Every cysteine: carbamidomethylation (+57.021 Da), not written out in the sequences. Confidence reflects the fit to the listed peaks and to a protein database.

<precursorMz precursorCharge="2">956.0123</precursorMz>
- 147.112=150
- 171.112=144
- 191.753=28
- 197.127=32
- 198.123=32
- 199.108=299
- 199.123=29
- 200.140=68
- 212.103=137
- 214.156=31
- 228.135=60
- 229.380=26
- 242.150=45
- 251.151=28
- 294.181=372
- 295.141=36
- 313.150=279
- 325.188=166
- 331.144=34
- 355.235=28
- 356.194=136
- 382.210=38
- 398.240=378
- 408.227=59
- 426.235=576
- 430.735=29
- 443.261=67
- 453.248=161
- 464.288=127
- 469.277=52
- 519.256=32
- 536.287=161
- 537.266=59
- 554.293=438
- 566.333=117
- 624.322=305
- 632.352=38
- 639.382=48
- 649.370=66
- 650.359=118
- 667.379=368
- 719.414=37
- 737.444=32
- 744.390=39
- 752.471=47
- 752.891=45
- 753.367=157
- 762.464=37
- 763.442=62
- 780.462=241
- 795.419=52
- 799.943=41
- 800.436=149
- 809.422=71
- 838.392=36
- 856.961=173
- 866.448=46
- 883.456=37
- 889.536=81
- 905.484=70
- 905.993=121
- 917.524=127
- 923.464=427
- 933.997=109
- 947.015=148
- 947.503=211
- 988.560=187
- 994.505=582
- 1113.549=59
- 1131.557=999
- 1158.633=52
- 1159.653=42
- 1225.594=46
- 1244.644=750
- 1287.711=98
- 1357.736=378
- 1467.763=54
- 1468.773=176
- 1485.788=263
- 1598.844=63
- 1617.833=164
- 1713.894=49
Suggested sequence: TPNIQIIHAGLECGLFK (prob. 0.99)
Chemical formula: C86H139N23O24S; Monoisotopic mass: 1910.0084 Da; Share of listed intensity explained: 91%; Observed mass: 1910.010 Da; Order taken from the database: none
Peak assignments: 147.112 = y1 | 171.112 = a2 | 199.108 = b2 | 200.140 = internal NI-CO | 212.103 = internal PN | 214.156 = internal IQ-CO | 228.135 = internal NI | 242.150 = internal IQ | 251.151 = internal IH | 294.181 = y2 | 295.141 = b3-H2O | 313.150 = b3 | 325.188 = internal PNI | 331.144 = internal CGL | 355.235 = internal IQI | 356.194 = internal NIQ | 398.240 = a4 | 408.227 = b4-H2O | 426.235 = b4 | 453.248 = internal PNIQ | 464.288 = y4 | 469.277 = internal NIQI | 536.287 = b5-H2O | 537.266 = b5-NH3 | 554.293 = b5 | 566.333 = internal PNIQI | 624.322 = y5 | 639.382 = a6 | 649.370 = b6-H2O | 650.359 = b6-NH3 | 667.379 = b6 | 752.471 = a7 | 752.891 = b14 2+ | 753.367 = y6 | 762.464 = b7-H2O | 763.442 = b7-NH3 | 780.462 = b7 | 799.943 = y14 2+ | 809.422 = b15 2+ | 856.961 = y15 2+ | 866.448 = y7 | 905.484 = y16 2+ | 905.993 = y16 2+ M+1 | 917.524 = b8 | 923.464 = y8 | 947.015 = p-H2O 2+ | 947.503 = p-NH3 2+ | 988.560 = b9 | 994.505 = y9 | 1113.549 = y10-H2O | 1131.557 = y10 | 1244.644 = y11 | 1287.711 = b12 | 1357.736 = y12 | 1467.763 = y13-H2O | 1468.773 = y13-NH3 | 1485.788 = y13 | 1598.844 = y14 | 1617.833 = b15

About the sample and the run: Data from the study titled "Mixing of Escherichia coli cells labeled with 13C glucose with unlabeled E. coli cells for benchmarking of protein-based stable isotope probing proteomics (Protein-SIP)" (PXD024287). The biological source of the sample is Escherichia coli. Sample conditions: strain: K-12; material: cell pellet; medium: M9 minimal medium with glucose. The protein sample was treated with trypsin for digestion. Instrument used: Q Exactive Plus. Fragmentation used: HCD.